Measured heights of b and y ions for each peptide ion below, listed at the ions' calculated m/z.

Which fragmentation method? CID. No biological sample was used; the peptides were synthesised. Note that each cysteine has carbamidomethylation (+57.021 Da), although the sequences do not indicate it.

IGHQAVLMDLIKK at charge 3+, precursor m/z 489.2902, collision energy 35
[
1191.655; 4 [b11]
1158.692; 1 [y10]
1078.571; 2 [b10]
1030.633; 1 [y9]
965.487; 5 [b9]
959.596; 1 [y8]
860.527; 19 [y7]
850.460; 3 [b8]
747.443; 42 [y6]
719.420; 25 [b7]
676.890; 100 [y12++]
660.379; 5 [b12++]
648.379; 28 [y11++]
616.403; 53 [y5]
606.336; 45 [b6]
596.331; 5 [b11++]
579.849; 20 [y10++]
539.789; 6 [b10++]
515.820; 6 [y9++]
507.267; 10 [b5]
501.376; 15 [y4]
483.247; 16 [b9++]
480.302; 59 [y8++]
436.230; 11 [b4]
430.767; 30 [y7++]
425.734; 10 [b8++]
388.292; 14 [y3]
374.225; 26 [y6++]
360.214; 13 [b7++]
308.705; 10 [y5++]
308.172; 10 [b3]
303.672; 8 [b6++]
275.208; 6 [y2]
254.137; 1 [b5++]
251.192; 6 [y4++]
194.650; 1 [y3++]
171.113; 3 [b2]
147.113; 4 [y1]
]

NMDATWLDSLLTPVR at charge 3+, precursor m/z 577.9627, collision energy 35
[
1260.593; 1 [b11]
1147.509; 7 [b10]
1034.425; 8 [b9]
947.393; 5 [b8]
900.515; 1 [y8]
832.366; 7 [b7]
809.419; 72 [y14++]
785.488; 4 [y7]
743.899; 47 [y13++]
719.282; 15 [b6]
698.456; 5 [y6]
686.385; 29 [y12++]
650.867; 5 [y11++]
600.343; 5 [y10++]
585.372; 28 [y5]
533.202; 62 [b5]
507.303; 24 [y9++]
472.288; 44 [y4]
432.155; 34 [b4]
393.248; 6 [y7++]
371.240; 21 [y3]
361.118; 20 [b3]
293.190; 7 [y5++]
274.187; 3 [y2]
246.091; 100 [b2]
186.124; 1 [y3++]
175.119; 6 [y1]
]

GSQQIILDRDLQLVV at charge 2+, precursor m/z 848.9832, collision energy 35
[
1579.880; 1 [b14]
1480.812; 1 [b13]
1424.847; 1 [y12]
1367.728; 5 [b12]
1296.789; 1 [y11]
1239.669; 4 [b11]
1183.704; 1 [y10]
1126.585; 1 [b10]
1070.620; 1 [y9]
1011.558; 2 [b9]
957.536; 1 [y8]
855.457; 1 [b8]
842.509; 1 [y7]
820.473; 1 [y14++]
790.444; 100 [b14++]
776.956; 12 [y13++]
740.910; 67 [b13++]
686.408; 1 [y6]
684.367; 11 [b12++]
648.898; 1 [y11++]
627.346; 2 [b6]
620.338; 1 [b11++]
592.356; 1 [y10++]
571.381; 1 [y5]
563.796; 1 [b10++]
514.262; 1 [b5]
506.283; 1 [b9++]
479.272; 1 [y8++]
458.297; 1 [y4]
401.178; 1 [b4]
330.239; 1 [y3]
273.119; 1 [b3]
]

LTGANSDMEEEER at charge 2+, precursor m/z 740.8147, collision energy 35
[
1367.538; 2 [y12]
1306.510; 6 [b12]
1266.490; 100 [y11]
1209.469; 16 [y10]
1177.468; 12 [b11]
1138.432; 95 [y9]
1048.425; 11 [b10]
1024.389; 95 [y8]
937.357; 93 [y7]
919.383; 16 [b9]
822.330; 72 [y6]
790.340; 9 [b8]
691.289; 58 [y5]
684.273; 84 [y12++]
659.299; 26 [b7]
633.749; 38 [y11++]
605.238; 3 [y10++]
569.719; 19 [y9++]
562.247; 50 [y4]
544.273; 12 [b6]
512.698; 6 [y8++]
469.182; 1 [y7++]
457.241; 14 [b5]
433.204; 30 [y3]
343.198; 15 [b4]
304.162; 23 [y2]
272.160; 5 [b3]
215.139; 5 [b2]
]

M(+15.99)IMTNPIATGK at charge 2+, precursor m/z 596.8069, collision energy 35
[
1046.501; 2 [b10]
1045.571; 4 [y10]
989.479; 9 [b9]
932.487; 100 [y9]
888.432; 10 [b8]
817.395; 6 [b7]
801.446; 64 [y8]
704.311; 2 [b6]
700.399; 23 [y7]
607.258; 5 [b5]
586.356; 28 [y6]
523.289; 2 [y10++]
493.215; 8 [b4]
489.303; 2 [y5]
466.747; 3 [y9++]
401.227; 1 [y8++]
392.167; 27 [b3]
376.219; 11 [y4]
305.182; 10 [y3]
261.127; 23 [b2]
245.155; 1 [y5++]
204.134; 5 [y2]
]

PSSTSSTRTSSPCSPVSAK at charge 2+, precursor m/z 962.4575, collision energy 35
[
1777.802; 5 [b18]
1706.765; 5 [b17]
1652.791; 3 [y16]
1619.733; 40 [b16]
1551.743; 7 [y15]
1520.665; 1 [b15]
1464.711; 8 [y14]
1423.612; 48 [b14]
1377.679; 9 [y13]
1336.580; 20 [b13]
1276.631; 10 [y12]
1176.549; 4 [b12]
1120.530; 18 [y11]
1079.496; 89 [b11]
1019.483; 21 [y10]
992.464; 9 [b10]
932.451; 39 [y9]
913.931; 40 [y18++]
905.432; 16 [b9]
870.415; 30 [y17++]
853.886; 17 [b17++]
845.419; 100 [y8]
810.370; 18 [b16++]
804.385; 25 [b8]
776.375; 15 [y15++]
760.836; 16 [b15++]
748.366; 7 [y7]
712.310; 5 [b14++]
689.343; 2 [y13++]
588.778; 22 [b12++]
588.335; 22 [y6]
560.769; 1 [y11++]
547.236; 2 [b6]
540.252; 2 [b11++]
501.303; 44 [y5]
460.204; 2 [b5]
453.220; 1 [b9++]
404.250; 4 [y4]
373.172; 7 [b4]
305.182; 18 [y3]
]

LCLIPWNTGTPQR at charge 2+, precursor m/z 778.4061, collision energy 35
[
1442.721; 1 [y12]
1381.693; 1 [b12]
1282.690; 3 [y11]
1253.635; 1 [b11]
1169.606; 5 [y10]
1156.582; 5 [b10]
1056.522; 100 [y9]
1055.534; 1 [b9]
998.513; 1 [b8]
959.469; 2 [y8]
897.465; 1 [b7]
783.422; 1 [b6]
773.390; 1 [y7]
721.864; 1 [y12++]
659.347; 2 [y6]
641.849; 1 [y11++]
597.343; 1 [b5]
585.307; 1 [y10++]
558.299; 2 [y5]
528.765; 3 [y9++]
501.278; 4 [y4]
500.290; 18 [b4]
480.238; 1 [y8++]
400.230; 5 [y3]
387.206; 25 [b3]
387.199; 25 [y7++]
330.177; 1 [y6++]
303.178; 1 [y2]
274.122; 7 [b2]
]

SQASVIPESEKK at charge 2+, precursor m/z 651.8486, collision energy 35
[
1156.584; 2 [b11]
1087.599; 31 [y10]
1028.490; 4 [b10]
1016.562; 25 [y9]
929.530; 16 [y8]
899.447; 1 [b9]
830.462; 50 [y7]
812.415; 4 [b8]
717.378; 100 [y6]
683.372; 1 [b7]
620.325; 5 [y5]
608.333; 2 [y11++]
586.320; 10 [b6]
578.796; 1 [b11++]
544.303; 17 [y10++]
508.785; 2 [y9++]
491.282; 6 [y4]
473.235; 6 [b5]
465.269; 1 [y8++]
415.735; 1 [y7++]
404.250; 1 [y3]
374.167; 3 [b4]
359.193; 1 [y6++]
287.135; 8 [b3]
275.208; 4 [y2]
216.098; 10 [b2]
]

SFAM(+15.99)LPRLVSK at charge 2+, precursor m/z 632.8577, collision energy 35
[
1177.676; 1 [y10]
1118.603; 51 [b10]
1031.571; 68 [b9]
1030.608; 20 [y9]
959.571; 17 [y8]
932.502; 18 [b8]
819.418; 20 [b7]
812.535; 35 [y7]
699.451; 100 [y6]
663.317; 7 [b6]
602.398; 45 [y5]
589.342; 39 [y10++]
566.264; 27 [b5]
559.805; 22 [b10++]
516.289; 99 [b9++]
515.807; 99 [y9++]
480.289; 15 [y8++]
466.755; 14 [b8++]
453.180; 28 [b4]
446.297; 64 [y4]
410.213; 3 [b7++]
350.229; 3 [y6++]
333.213; 12 [y3]
306.145; 18 [b3]
235.108; 16 [b2]
234.145; 24 [y2]
]

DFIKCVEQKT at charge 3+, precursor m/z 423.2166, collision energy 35
[
1020.482; 1 [b8]
1005.540; 1 [y8]
892.456; 1 [y7]
892.423; 1 [b7]
764.361; 1 [y6]
763.381; 1 [b6]
664.312; 1 [b5]
604.330; 1 [y5]
576.808; 1 [y9++]
574.792; 1 [b9++]
510.745; 1 [b8++]
505.262; 6 [y4]
503.273; 100 [y8++]
446.731; 21 [y7++]
446.715; 21 [b7++]
382.684; 1 [y6++]
376.219; 6 [y3]
376.187; 6 [b3]
332.660; 1 [b5++]
302.669; 2 [y5++]
263.103; 13 [b2]
253.134; 1 [y4++]
252.644; 1 [b4++]
248.160; 1 [y2]
188.613; 1 [y3++]
120.066; 1 [y1]
]

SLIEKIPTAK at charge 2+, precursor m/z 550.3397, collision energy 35
[
953.567; 8 [b9]
899.556; 31 [y8]
882.529; 4 [b8]
786.472; 58 [y7]
781.482; 1 [b7]
684.429; 27 [b6]
657.429; 34 [y6]
571.345; 6 [b5]
529.334; 29 [y5]
506.824; 8 [y9++]
477.287; 1 [b9++]
450.282; 100 [y8++]
443.250; 11 [b4]
416.250; 39 [y4]
393.740; 1 [y7++]
329.218; 2 [y6++]
319.198; 2 [y3]
314.207; 10 [b3]
286.176; 1 [b5++]
218.150; 3 [y2]
201.123; 18 [b2]
]